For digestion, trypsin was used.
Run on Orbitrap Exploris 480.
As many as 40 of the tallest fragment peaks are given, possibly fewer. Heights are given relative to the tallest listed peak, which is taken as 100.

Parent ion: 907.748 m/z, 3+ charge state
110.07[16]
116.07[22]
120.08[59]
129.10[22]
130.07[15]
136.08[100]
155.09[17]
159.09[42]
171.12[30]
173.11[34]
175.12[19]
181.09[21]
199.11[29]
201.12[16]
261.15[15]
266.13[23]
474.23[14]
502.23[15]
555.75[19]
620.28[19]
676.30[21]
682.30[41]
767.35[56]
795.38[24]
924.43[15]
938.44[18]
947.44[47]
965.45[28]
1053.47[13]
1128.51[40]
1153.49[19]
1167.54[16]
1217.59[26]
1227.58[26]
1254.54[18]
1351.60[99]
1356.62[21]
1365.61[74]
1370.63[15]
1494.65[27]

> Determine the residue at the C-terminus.
Arginine, symbol R.

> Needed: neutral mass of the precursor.
Neutral mass: 2720.222 Da; formula: (m/z − 1.00728) × 3.

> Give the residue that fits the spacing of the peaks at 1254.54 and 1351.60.
Observed 97.06, residue mass 97.05, matched to proline (P).

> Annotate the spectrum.
175.12 y1
682.30 y5
795.38 y6
924.43 y7
1153.49 y9
1254.54 y10
1351.60 y11
676.30 y11^2+
1494.65 y12
620.28 b5
767.35 b6
965.45 b8
1128.51 b9
1227.58 b10
1370.63 b11
947.44 b8-H2O
474.23 b8-H2O^2+
555.75 b9-H2O^2+
502.23 int PQEF
110.07 imm(H)
120.08 imm(F)
136.08 imm(Y)

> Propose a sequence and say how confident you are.
HQPQEFPTYVE[Methyl]PTNDEIC[Carbamidomethyl]EAFR (very likely, 90%)

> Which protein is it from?
Vitamin D-binding protein (GC, P02774), residues 128 to 149; it is shared, with other genes numbering 1.